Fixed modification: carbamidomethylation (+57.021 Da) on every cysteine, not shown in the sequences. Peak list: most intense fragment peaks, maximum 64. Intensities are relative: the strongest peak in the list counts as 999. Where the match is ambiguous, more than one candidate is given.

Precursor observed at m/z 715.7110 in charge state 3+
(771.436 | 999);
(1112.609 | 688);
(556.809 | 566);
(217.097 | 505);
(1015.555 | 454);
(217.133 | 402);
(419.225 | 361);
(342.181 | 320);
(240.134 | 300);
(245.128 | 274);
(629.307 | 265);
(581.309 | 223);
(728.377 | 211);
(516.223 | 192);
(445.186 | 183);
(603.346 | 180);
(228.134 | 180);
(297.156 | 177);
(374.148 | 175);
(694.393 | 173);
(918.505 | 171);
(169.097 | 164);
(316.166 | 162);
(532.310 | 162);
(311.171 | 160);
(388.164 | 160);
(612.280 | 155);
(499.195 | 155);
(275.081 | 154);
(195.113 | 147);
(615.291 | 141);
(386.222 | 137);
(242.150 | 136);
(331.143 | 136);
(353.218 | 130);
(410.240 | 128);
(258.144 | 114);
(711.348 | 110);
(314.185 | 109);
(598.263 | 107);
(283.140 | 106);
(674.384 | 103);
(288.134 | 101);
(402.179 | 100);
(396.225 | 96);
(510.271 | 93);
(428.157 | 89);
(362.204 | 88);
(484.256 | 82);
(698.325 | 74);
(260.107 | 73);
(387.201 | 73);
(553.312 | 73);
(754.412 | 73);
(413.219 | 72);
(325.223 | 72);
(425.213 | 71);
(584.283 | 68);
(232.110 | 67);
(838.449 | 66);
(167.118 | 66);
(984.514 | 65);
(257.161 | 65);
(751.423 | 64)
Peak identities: 362.204 is y3 +SQK; 419.225 is y4 +G; 532.310 is y5 +I; 603.346 is y6 +A; 674.384 is y7 +A; 771.436 is y8 +P; 386.222 is y8(2+); 918.505 is y9 +F; 1015.555 is y10 +P; 1112.609 is y11 +P; 556.809 is y11(2+); 228.134 is b2 +IN; 388.164 is b3 +C; 629.307 is b6 +VAA; 728.377 is b7 +V; 257.161 is y2-H2O; 258.144 is y2-NH3; 754.412 is y8-NH3; 612.280 is b6-NH3; 711.348 is b7-NH3; 167.118 is int(PP-CO); 169.097 is int(AP); 195.113 is int(PP); 217.133 is int(PF-CO); 232.110 is int(CV-CO); 240.134 is int(PAA); 242.150 is int(VAA); 245.128 is int(PF); 260.107 is int(CV); 275.081 is int(NC); 316.166 is int(FPA); 331.143 is int(CVA); 342.181 is int(PPF); 353.218 is int(PAAI); 374.148 is int(NCV); 387.201 is int(FPAA); 402.179 is int(CVAA); 410.240 is int(PAAIG); 413.219 is int(APPF); 445.186 is int(NCVA); 484.256 is int(PFPAA); 510.271 is int(PPFPA); 581.309 is int(PPFPAA)
Putative IDs:
* INCVAAVFSAPPFPAAIGSQK | very high
Calculated monoisotopic mass: 2144.1088 Da | Bond coverage: 13 of 20 | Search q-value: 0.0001 | Measured neutral mass: 2144.111 Da | Order not fixed by the main ion series: I1-N2, V4-A6, F8-A10, S19-K21

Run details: The analysed material came from Mus musculus. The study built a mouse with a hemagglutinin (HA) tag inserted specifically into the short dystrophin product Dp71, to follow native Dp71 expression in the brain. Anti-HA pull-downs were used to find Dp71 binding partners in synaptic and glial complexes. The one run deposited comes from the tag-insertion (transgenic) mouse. enzyme=trypsin. MS instrument: Q Exactive | fragmentation: HCD.